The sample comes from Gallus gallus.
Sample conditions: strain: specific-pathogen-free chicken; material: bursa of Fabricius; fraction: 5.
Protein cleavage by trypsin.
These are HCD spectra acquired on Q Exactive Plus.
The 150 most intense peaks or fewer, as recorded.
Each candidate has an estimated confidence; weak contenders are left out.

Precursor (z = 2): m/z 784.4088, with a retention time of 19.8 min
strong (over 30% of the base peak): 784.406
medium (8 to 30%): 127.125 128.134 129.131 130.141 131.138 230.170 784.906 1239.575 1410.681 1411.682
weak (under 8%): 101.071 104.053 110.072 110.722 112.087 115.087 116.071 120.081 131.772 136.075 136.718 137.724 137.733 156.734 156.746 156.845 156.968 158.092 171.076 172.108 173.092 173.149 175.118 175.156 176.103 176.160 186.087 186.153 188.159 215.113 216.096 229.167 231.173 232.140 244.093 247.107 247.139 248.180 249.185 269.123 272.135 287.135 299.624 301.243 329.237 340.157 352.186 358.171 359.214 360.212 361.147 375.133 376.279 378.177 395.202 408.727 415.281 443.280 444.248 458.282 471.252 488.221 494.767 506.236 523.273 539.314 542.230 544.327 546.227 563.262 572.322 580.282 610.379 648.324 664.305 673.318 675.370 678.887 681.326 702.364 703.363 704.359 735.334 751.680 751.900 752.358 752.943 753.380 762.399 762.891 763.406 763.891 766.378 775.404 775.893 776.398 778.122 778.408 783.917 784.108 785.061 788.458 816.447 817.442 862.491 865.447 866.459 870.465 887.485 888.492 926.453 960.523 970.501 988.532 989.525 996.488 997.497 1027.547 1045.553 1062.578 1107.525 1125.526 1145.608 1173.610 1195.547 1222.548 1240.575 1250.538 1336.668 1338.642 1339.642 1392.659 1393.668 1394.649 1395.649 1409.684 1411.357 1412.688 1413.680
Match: (+229.16)-VNEMIATGQYGR [secure, 99%]
Mods: a TMT 6/10/11-plex tag on the N-terminus
Mass error: +0.2 ppm
Explained intensity: 77%
Bond coverage: 11 of 11
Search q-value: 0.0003
From protein: Large ribosomal subunit protein bL21m (MRPL21, A0A8V0ZYL7)
Organism: Gallus gallus
Measured neutral mass: 1566.803 Da
Order not shown by the fragments: none
Labelled peaks:
| m/z | ion |
|---|---|
| 101.071 | imm. Q |
| 104.053 | imm. M |
| 112.087 | imm. R-NH3 |
| 127.125 | reporter ion |
| 128.134 | reporter ion |
| 129.131 | reporter ion |
| 130.141 | reporter ion |
| 131.138 | reporter ion |
| 136.075 | imm. Y |
| 158.092 | y_1-NH3 |
| 173.092 | internal-AT |
| 175.118 | y_1 |
| 186.087 | internal-GQ |
| 215.113 | y_2-NH3 |
| 216.096 | internal-NE-CO |
| 230.170 | tag ion |
| 231.173 | tag ion M+1 |
| 232.140 | y_2 |
| 244.093 | internal-NE |
| 269.123 | internal-TGQ-H2O |
| 287.135 | internal-TGQ |
| 301.243 | a_1 |
| 329.237 | b_1 |
| 358.171 | internal-ATGQ |
| 375.133 | internal-NEM |
| 378.177 | y_3-NH3 |
| 395.202 | y_3 |
| 415.281 | a_2 |
| 443.280 | b_2 |
| 506.236 | y_4-NH3 |
| 544.327 | a_3 |
| 572.322 | b_3 |
| 580.282 | y_5 |
| 664.305 | y_6-NH3 |
| 675.370 | a_4 |
| 681.326 | y_6 |
| 703.363 | b_4 |
| 735.334 | y_7-NH3 |
| 775.404 | p-H2O^2 |
| 775.893 | p-NH3^2 |
| 776.398 | p-NH3^2 M+1 |
| 784.406 | p^2 |
| 784.906 | p^2 M+1 |
| 816.447 | b_5 |
| 865.447 | y_8 |
| 887.485 | b_6 |
| 888.492 | b_6 M+1 |
| 988.532 | b_7 |
| 996.488 | y_9 |
| 997.497 | y_9 M+1 |
| 1027.547 | b_8-H2O |
| 1045.553 | b_8 |
| 1107.525 | y_10-H2O |
| 1125.526 | y_10 |
| 1145.608 | a_9 |
| 1173.610 | b_9 |
| 1222.548 | y_11-NH3 |
| 1239.575 | y_11 |
| 1240.575 | y_11 M+1 |
| 1336.668 | b_10 |